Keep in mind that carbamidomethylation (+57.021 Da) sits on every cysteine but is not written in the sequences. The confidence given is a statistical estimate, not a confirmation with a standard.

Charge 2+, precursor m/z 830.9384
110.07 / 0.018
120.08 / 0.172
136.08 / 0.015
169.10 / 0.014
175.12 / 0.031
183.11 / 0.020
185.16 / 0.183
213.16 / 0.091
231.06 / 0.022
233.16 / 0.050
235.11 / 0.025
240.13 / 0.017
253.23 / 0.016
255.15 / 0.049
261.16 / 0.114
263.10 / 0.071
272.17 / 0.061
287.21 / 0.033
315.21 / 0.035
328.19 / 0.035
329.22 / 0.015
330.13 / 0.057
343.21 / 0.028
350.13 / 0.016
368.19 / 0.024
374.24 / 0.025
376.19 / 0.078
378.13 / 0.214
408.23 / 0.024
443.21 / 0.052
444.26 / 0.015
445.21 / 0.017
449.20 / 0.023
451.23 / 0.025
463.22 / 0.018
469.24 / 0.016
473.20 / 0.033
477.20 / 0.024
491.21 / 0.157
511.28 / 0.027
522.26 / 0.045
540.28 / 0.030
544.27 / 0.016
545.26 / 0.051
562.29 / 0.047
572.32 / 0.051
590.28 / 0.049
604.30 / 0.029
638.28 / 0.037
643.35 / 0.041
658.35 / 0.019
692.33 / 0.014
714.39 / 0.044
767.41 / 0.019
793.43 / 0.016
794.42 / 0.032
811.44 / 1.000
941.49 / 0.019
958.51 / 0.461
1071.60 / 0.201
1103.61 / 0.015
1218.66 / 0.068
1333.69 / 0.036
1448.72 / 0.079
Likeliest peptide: LVDDFLFPAAGATAPR
How sure: near certain, 99%
Mods: none; Molecular formula: C77H117N19O22; Share of listed intensity explained: 85%; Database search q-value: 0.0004; Source protein: non-specific serine/threonine protein kinase (LOC118272058, A0A2H1VPW2); Position in protein: 444-459; Observed mass: 1659.862 Da
Labelled peaks:
mz,ion
175.12,y1
272.17,y2
343.21,y3
444.26,y4
643.35,y7
714.39,y8
811.44,y9
958.51,y10
1071.60,y11
1218.66,y12
1333.69,y13
1448.72,y14
213.16,b2
328.19,b3
443.21,b4
590.28,b5
255.15,y2-NH3
793.43,y9-H2O
794.42,y9-NH3
941.49,y10-NH3
658.35,y13-H2O++
185.16,a2
562.29,a5
169.10,int. PA
231.06,int. DD
233.16,int. FL-CO
235.11,int. DF-CO
240.13,int. PAA
261.16,int. FL
263.10,int. DF
330.13,int. VDD
368.19,int. PAAGA
376.19,int. DFL
378.13,int. DDF
408.23,int. FLF
469.24,int. PAAGAT
477.20,int. VDDF
491.21,int. DDFL
120.08,imm F

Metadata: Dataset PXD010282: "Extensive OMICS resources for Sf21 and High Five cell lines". Species listed for the study: Spodoptera frugiperda and Trichoplusia ni. Sample details: strain: Sf21; material: cells; extract: tryptic peptides, high pH reversed-phase prefractionated; method: MaxQuant Andromeda peak list, HCD FTMS. The peptides result from digestion with trypsin. Fragments with a clear isotope pattern were recalculated as singly charged ions.